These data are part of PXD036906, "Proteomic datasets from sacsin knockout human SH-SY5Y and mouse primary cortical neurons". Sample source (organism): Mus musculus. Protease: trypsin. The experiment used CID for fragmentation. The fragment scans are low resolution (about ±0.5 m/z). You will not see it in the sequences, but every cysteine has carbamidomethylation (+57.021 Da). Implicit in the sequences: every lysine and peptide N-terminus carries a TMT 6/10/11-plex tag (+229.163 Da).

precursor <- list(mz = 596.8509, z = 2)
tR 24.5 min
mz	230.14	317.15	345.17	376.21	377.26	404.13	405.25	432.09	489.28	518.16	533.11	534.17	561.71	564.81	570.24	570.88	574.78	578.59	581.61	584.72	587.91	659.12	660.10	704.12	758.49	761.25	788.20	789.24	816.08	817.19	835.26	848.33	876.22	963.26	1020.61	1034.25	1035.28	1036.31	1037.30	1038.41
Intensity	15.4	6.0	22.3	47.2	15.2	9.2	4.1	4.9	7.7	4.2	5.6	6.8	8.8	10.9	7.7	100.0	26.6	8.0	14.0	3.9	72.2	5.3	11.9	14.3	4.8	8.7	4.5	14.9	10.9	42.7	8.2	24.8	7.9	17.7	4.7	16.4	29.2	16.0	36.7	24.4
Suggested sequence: DSTGNIK - probable, 95%
Modified residues: only the fixed ones; Molecular formula: C45[13C]8H91N11[15N]2O17; Monoisotopic mass: 1191.6865 Da; Precursor mass error: +0.6 ppm; Explained intensity: 44%; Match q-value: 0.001; From protein: Mitogen-activated protein kinase kinase kinase 2 (Map3k2, Q61083); Location: 492-498; Order not shown by the fragments: G4-N5
Assignments: 376.21 y1, 489.28 y2, 660.10 y4, 761.25 y5, 848.33 y6, 345.17 b1, 432.09 b2, 533.11 b3, 704.12 b5, 817.19 b6, 317.15 a1, 404.13 a2, 789.24 a6, 587.91 precursor-H2O^2, 377.26 y1 M+1